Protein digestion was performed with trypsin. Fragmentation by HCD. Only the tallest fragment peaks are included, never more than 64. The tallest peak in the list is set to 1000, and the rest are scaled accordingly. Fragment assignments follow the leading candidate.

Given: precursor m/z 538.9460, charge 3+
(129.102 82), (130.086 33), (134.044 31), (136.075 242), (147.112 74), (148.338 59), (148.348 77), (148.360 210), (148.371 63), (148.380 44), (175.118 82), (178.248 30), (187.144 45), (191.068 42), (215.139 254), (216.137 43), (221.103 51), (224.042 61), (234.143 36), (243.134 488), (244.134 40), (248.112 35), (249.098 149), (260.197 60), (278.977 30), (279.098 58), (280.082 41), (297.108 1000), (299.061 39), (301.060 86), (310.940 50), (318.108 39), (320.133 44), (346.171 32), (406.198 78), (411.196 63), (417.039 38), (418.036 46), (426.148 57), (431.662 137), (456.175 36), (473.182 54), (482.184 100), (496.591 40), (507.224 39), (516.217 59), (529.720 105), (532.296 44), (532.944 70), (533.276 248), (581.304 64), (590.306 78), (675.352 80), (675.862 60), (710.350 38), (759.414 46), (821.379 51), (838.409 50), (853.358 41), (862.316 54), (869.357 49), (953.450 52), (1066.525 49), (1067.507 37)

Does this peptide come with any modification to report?
None.

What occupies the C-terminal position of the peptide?
Arginine, written R.

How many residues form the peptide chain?
13 residues.

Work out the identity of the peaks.
136.075,imm Y
175.118,y1
248.112,b2-H2O
249.098,b2-NH3
320.133,b3-NH3
411.196,y6-NH3^2+
532.296,b5-NH3
532.944,precursor-H2O^3+
533.276,precursor-NH3^3+
581.304,y4
590.306,y9^2+
675.352,y11^2+
710.350,y5
759.414,b7-H2O
821.379,y6-NH3
838.409,y6
953.450,y7
1066.525,y8

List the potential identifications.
{"QHAVILDQEKYDR": 0.99}

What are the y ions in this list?
y1, y4, y5, y6, y7, y8, y9 and y11.